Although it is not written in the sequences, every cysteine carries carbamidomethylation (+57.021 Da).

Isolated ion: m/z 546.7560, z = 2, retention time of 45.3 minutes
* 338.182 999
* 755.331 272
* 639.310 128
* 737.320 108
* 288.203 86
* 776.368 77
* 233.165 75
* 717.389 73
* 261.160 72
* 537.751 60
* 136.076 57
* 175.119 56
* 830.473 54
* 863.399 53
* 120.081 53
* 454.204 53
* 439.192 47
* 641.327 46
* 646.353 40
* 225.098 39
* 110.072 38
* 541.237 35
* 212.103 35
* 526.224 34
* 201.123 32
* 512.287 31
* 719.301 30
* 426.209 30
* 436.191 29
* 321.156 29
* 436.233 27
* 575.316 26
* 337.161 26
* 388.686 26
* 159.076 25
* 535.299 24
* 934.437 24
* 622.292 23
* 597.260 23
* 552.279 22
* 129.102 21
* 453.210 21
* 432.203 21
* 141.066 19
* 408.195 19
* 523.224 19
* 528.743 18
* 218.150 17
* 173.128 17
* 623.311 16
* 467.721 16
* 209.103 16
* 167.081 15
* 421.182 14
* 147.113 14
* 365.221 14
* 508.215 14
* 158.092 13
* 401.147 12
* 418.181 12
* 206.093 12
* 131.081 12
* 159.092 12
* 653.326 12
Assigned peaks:
- y1 +R, 175.119
- y2 +Y, 338.182
- y3 +D, 453.210
- y4 +V, 552.279
- y5 +S, 639.310
- y6 +H, 776.368
- y6(2+), 388.686
- y7 +S, 863.399
- y7(2+), 432.203
- y8 +A, 934.437
- y8(2+), 467.721
- b2 +GT, 159.076
- b5 +ASH, 454.204
- b6 +S, 541.237
- b8 +VD, 755.331
- y1-NH3, 158.092
- y2-NH3, 321.156
- b2-H2O, 141.066
- b3-H2O, 212.103
- b5-H2O, 436.191
- b6-H2O, 523.224
- b7-H2O, 622.292
- b8-H2O, 737.320
- a2, 131.081
- a5, 426.209
- parent-H2O(2+), 537.751
- SH internal, 225.098
- HSVD internal, 439.192
- imm(H), 110.072
- imm(Y), 136.076
ID: GTASHSVDYR
Assignment confidence: 0.99
Modified residues: none
Formula: C45H69N15O17
Monoisotopic mass: 1091.4996 Da
Explained intensity: 70%
Cleavages seen: 8 of 9
Protein match: FAD-dependent oxidoreductase domain-containing protein 2 (FOXRED2, Q8IWF2)
Taxon: Homo sapiens
Neutral mass: 1091.497 Da
Order not fixed by the main ion series: G1-T2

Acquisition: The biological source of the sample is Homo sapiens. Peptide fragmentation: HCD.